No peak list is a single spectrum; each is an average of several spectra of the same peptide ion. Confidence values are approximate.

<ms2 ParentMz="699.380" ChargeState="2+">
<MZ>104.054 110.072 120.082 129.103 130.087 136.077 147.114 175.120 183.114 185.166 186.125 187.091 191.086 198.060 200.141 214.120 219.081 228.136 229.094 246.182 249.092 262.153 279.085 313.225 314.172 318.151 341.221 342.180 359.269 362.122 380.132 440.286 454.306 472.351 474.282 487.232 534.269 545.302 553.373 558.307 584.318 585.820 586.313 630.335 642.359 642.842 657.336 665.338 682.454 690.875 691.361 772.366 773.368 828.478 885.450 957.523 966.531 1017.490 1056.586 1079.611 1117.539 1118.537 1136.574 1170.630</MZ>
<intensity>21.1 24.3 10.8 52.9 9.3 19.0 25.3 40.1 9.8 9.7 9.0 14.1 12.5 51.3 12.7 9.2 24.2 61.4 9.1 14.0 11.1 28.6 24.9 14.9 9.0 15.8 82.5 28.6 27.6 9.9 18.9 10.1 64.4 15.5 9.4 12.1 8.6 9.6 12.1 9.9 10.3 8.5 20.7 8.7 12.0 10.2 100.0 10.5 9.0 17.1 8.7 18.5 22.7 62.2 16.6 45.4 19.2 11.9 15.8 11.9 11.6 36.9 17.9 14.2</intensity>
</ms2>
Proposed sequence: LNNVEPEKWLR
Certainty: 0.99
Modifications: none
Formula: C63H100N18O18
Monoisotopic mass: 1396.7463 Da
Explained intensity: 24%
Bond coverage: 7 of 10
Order taken from the database: P6-K8, W9-L10
Matched peaks:
* 175.120 = y(1) +R
* 474.282 = y(3) +WL
* 828.478 = y(6) +PEK
* 957.523 = y(7) +E
* 1056.586 = y(8) +V
* 1170.630 = y(9) +N
* 585.820 = y(9)++
* 642.842 = y(10)++ +N
* 228.136 = b(2) +LN
* 342.180 = b(3) +N
* 200.141 = a(2)
* 690.875 = parent-NH3++

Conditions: The sample is from Escherichia coli. Note that fragmentation was by HCD.